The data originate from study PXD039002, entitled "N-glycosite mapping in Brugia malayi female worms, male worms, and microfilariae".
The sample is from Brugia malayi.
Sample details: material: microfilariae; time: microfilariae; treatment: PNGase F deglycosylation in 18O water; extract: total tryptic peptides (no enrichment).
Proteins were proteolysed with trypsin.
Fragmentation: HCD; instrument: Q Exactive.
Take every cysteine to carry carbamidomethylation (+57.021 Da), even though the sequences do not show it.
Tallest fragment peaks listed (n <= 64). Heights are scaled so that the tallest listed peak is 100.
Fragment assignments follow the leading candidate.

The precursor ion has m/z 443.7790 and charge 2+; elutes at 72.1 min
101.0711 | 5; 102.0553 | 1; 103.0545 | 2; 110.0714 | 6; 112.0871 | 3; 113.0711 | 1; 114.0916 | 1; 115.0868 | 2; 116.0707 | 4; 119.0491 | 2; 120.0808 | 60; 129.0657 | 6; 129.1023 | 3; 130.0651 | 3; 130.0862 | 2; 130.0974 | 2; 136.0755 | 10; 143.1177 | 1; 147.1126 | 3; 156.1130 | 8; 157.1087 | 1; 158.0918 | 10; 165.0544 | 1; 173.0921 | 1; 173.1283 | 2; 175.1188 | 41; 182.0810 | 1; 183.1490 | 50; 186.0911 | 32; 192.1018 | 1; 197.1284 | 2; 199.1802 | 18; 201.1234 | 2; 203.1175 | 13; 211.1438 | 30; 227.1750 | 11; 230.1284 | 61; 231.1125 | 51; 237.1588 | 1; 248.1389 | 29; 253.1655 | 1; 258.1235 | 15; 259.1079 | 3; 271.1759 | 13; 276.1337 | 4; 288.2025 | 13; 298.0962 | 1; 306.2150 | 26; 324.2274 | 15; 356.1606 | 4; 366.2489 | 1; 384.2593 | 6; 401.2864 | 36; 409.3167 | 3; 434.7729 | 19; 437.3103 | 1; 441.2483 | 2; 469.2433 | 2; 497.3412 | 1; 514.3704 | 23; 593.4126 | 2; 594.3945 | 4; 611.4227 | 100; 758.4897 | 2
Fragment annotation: 101.0711 is a1+, 112.0871 is imm. R-NH3, 120.0808 is imm. F, 157.1087 is y1-H2O+, 158.0918 is y1-NH3+, 175.1188 is y1+, 183.1490 is int(PI-CO), 199.1802 is int(IL-CO), 211.1438 is int(PI), 227.1750 is int(IL), 248.1389 is a2+, 258.1235 is b2-H2O+, 259.1079 is b2-NH3+, 271.1759 is y2-NH3+, 276.1337 is b2+, 288.2025 is y2+, 306.2150 is y5++, 324.2274 is int(PIL), 356.1606 is b3-NH3+, 384.2593 is y3-NH3+, 401.2864 is y3+, 434.7729 is p-H2O++, 437.3103 is int(PILI), 469.2433 is b4-NH3+, 497.3412 is y4-NH3+, 514.3704 is y4+, 594.3945 is y5-NH3+, 611.4227 is y5+, 758.4897 is y6+
Best match: QFPILIR
ID confidence: confident, 98%
Close rivals: none in contention
Mods: none; Elemental formula: C43H71N11O9; Monoisotopic mass: 885.5436 Da; Precursor mass error: -0.2 ppm; Explained intensity: 70%; Cleavages seen: 6 of 6; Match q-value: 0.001; Organism: Brugia malayi; Precursor neutral mass: 885.543 Da; Residues the ladder does not order: none